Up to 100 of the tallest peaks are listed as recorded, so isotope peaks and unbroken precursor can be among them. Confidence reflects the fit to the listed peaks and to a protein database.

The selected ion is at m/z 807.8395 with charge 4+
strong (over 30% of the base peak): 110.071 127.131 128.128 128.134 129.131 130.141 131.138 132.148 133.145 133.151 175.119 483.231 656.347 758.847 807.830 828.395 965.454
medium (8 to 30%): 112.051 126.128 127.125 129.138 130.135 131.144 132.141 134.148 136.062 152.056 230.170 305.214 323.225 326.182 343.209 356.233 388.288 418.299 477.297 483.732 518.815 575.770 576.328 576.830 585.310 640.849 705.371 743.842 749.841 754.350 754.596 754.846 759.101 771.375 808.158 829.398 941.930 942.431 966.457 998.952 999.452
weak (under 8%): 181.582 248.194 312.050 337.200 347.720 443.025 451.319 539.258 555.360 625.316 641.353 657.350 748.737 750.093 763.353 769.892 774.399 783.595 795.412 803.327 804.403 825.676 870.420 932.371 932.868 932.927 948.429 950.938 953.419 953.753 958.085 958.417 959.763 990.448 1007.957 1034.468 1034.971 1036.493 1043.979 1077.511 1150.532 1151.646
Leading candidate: (+304.21)-LHRIET(+79.97)DEEES(+79.97)C(+57.02)DNAHGDANQPAR
P(correct): 99%
Calculated mass: 3227.3301 Da | Precursor error: -0.4 ppm | Share of listed intensity explained: 68% | Protein match: Remodeling and spacing factor 1 (RSF1, Q96T23) | Protein positions: 1300-1323 | Protein's organism: Homo sapiens
Marked peaks: 110.071 immonium H, 126.128 tag reporter, 127.125 tag reporter, 127.131 tag reporter, 128.128 tag reporter, 128.134 tag reporter, 129.131 tag reporter, 129.138 tag reporter, 130.135 tag reporter, 130.141 tag reporter, 131.138 tag reporter, 131.144 tag reporter, 132.141 tag reporter, 132.148 tag reporter, 133.145 tag reporter, 133.151 tag reporter, 134.148 tag reporter, 175.119 y1, 305.214 whole tag, 326.182 y3-NH3, 343.209 y3, 347.720 b3-NH3++, 356.233 b3++, 418.299 b1, 477.297 b5++, 483.231 y9++, 483.732 y9++ isotope, 518.815 b6-H3PO4++, 555.360 b2, 575.770 y11++, 576.328 b7-H3PO4++, 576.830 b7-H3PO4++ isotope, 585.310 y5, 625.316 b7++, 640.849 b8-H3PO4++, 641.353 b8-H3PO4++ isotope, 656.347 y6, 657.350 y6 isotope, 705.371 b9-H3PO4++, 769.892 b10-H3PO4++, 771.375 y7, 828.395 y8, 829.398 y8 isotope, 948.429 y9-NH3, 965.454 y9, 966.457 y9 isotope, 1036.493 y10, 1150.532 y11, 1151.646 b7-H3PO4

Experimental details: Source species: Homo sapiens. Sample details: material: cortical organoids. Cleavage enzyme: trypsin. Spectra from Orbitrap Fusion Lumos, fragmentation method HCD.